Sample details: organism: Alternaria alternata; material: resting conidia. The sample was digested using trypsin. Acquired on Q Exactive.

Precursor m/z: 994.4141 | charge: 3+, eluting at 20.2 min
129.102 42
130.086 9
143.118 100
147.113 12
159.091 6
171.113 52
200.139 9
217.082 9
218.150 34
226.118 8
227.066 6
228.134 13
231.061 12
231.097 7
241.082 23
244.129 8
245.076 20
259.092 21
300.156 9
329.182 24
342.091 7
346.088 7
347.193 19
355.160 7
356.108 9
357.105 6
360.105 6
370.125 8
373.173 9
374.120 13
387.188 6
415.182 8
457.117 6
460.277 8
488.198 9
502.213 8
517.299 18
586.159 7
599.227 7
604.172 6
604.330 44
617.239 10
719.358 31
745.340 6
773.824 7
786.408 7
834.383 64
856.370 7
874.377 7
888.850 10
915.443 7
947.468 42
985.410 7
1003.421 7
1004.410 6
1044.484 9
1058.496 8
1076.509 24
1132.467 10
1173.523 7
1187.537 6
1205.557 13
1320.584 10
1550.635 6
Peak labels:
m/z 129.10: y_1-H2O+
m/z 130.09: y_1-NH3+
m/z 143.12: a_2+
m/z 147.11: y_1+
m/z 171.11: b_2+
m/z 200.14: y_2-H2O+
m/z 217.08: int(ED-CO)
m/z 218.15: y_2+
m/z 227.07: int(ED-H2O)
m/z 231.06: int(DD)
m/z 231.10: int(EE-CO)
m/z 241.08: int(EE-H2O)
m/z 244.13: int(DK)
m/z 245.08: int(ED)
m/z 259.09: int(EE)
m/z 300.16: b_3+
m/z 329.18: y_3-H2O+
m/z 342.09: int(EDD-H2O)
m/z 346.09: int(DDD)
m/z 347.19: y_3+
m/z 355.16: int(EDK-H2O)
m/z 356.11: int(DEE-H2O)
m/z 360.11: int(EDD)
m/z 373.17: int(EDK)
m/z 374.12: int(DEE)
m/z 387.19: a_4+
m/z 415.18: b_4+
m/z 460.28: y_4+
m/z 502.21: int(KDEE)
m/z 517.30: y_5+
m/z 604.33: y_6+
m/z 719.36: y_7+
m/z 773.82: b_13++
m/z 834.38: y_8+
m/z 888.85: b_15++
m/z 915.44: b_8+
m/z 947.47: y_9+
m/z 1044.48: b_9+
m/z 1058.50: y_10-H2O+
m/z 1076.51: y_10+
m/z 1173.52: b_10+
m/z 1187.54: y_11-H2O+
m/z 1205.56: y_11+
m/z 1320.58: y_12+
m/z 1550.64: y_14+
Candidates:
* AVEDKKDEEEEEDDDEEIDDSGLEAK | 0.99
Modified residues: none | Theoretical neutral mass: 2980.2317 Da | Mass error: -3.7 ppm | Intensity explained: 85% | Backbone bonds with an ion: 20 of 25 | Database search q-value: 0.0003